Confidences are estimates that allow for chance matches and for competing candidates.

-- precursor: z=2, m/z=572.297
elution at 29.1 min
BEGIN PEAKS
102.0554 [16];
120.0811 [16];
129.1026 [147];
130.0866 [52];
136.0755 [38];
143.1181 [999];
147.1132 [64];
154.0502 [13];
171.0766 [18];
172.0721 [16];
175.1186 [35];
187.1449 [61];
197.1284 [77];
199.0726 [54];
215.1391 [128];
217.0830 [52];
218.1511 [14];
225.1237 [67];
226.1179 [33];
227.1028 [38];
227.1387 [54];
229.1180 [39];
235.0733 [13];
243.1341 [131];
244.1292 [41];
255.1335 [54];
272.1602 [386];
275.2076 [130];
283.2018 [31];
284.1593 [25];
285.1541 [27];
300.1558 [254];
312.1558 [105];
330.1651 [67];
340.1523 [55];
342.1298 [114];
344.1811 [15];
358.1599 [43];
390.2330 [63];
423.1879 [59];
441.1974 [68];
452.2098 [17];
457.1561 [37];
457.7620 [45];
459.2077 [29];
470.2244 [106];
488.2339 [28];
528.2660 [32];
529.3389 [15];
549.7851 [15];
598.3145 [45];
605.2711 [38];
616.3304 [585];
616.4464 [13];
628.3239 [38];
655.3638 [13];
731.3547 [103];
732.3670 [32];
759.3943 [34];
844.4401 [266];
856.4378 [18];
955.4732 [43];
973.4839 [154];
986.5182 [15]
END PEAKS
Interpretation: (cam)-LEIDPEDKK
Conf.: 0.85
Monoisotopic mass: 1142.5819 Da
Protein match: Alpha-subunit of electron transfer flavoprotein (etfA1, Q188I8)
Residues: 132-140
Taxon: Clostridioides difficile
Measured neutral mass: 1142.579 Da
Residues whose order the peaks leave open: P5-E6
Annotated peaks:
| m/z | ion |
|---|---|
| 143.12 | a1 |
| 616.33 | y5 |
| 272.16 | a2 |
| 844.44 | y7 |
| 300.16 | b2 |
| 973.48 | y8 |
| 129.10 | y1-H2O |
| 243.13 | int. EI |
| 275.21 | y2 |
| 215.14 | int. EI-CO |
| 342.13 | int. DPE |
| 470.22 | int. PEDK |
| 731.35 | y6 |
| 225.12 | int. EI-H2O |
| 147.11 | y1 |
| 390.23 | y3 |
| 340.15 | int. EID-H2O |
| 130.09 | y1-NH3 |
| 598.31 | y5-H2O |
| 358.16 | int. EID |
| 955.47 | y8-H2O |
| 244.13 | int. DK |
| 229.12 | int. ID |
| 227.10 | int. PE |
| 457.16 | int. DPED |
| 528.27 | b4 |
| 102.06 | E immonium |

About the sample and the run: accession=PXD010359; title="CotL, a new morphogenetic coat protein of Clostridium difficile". Organism: Clostridioides difficile 630. Conditions of this sample: strain: 630; material: spores; extract: total spore proteins, urea 8 M. The protease here was trypsin. Fragmentation was carried out by HCD, with Q Exactive HF as the instrument.